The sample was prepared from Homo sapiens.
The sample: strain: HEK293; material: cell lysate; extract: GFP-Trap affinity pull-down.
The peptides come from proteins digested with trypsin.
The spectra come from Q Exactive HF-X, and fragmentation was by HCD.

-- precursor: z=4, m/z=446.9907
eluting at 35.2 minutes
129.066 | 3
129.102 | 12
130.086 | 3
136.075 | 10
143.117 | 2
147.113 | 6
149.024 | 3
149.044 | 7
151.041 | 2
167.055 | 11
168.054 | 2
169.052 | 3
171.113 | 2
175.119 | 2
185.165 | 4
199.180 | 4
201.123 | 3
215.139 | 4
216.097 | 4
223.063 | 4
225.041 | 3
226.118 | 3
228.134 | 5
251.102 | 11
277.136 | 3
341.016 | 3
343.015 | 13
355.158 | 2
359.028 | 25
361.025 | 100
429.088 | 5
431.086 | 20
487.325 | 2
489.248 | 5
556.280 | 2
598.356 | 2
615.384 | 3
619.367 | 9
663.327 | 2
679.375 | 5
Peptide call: GAVLPQEISQVNQHHK [fairly confident]
Modifications: none; Chemical formula: C77H125N25O24; Precursor mass error: +0.4 ppm; Explained intensity: 11%; Backbone bonds with an ion: 5 of 15; Source protein: 5'-3' exoribonuclease 1 (XRN1, Q8IZH2); Position in protein: 1257-1272; Organism: Homo sapiens; Neutral mass: 1783.934 Da
Fragment matches: 129.102 -> y1-H2O, 147.113 -> y1, 228.134 -> b3, 489.248 -> y8++, 129.066 -> b2, 130.086 -> y1-NH3, 663.327 -> y5